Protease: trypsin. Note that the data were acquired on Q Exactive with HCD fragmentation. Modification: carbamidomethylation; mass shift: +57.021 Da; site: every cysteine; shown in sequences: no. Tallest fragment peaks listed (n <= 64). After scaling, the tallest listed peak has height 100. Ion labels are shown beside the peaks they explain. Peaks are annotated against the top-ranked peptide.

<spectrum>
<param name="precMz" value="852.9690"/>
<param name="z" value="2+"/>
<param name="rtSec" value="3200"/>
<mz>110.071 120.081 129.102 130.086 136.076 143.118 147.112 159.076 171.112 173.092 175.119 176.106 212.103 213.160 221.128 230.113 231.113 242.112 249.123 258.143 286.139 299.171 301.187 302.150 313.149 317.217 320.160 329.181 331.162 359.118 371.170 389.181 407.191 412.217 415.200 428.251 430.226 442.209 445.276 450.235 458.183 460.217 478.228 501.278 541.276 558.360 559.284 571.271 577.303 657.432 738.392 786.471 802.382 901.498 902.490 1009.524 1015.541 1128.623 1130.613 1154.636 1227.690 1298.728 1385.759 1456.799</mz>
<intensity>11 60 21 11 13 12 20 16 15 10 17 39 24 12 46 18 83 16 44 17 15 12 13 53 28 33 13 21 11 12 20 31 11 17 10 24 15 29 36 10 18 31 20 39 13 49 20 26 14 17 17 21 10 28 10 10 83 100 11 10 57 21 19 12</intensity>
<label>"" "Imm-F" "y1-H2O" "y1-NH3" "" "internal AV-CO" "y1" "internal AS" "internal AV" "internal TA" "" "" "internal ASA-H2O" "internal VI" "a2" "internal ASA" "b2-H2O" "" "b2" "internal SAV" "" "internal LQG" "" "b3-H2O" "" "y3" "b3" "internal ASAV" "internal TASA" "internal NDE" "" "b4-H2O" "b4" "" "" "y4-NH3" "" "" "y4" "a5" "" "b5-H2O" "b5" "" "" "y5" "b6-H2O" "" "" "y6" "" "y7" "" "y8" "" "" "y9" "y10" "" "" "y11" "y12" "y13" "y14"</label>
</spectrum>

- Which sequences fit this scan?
  1. FTASAVINDEVLQGIK - 90%

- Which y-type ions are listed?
  y1, y3, y4, y5, y6, y7, y8, y9, y10, y11, y12, y13 and y14.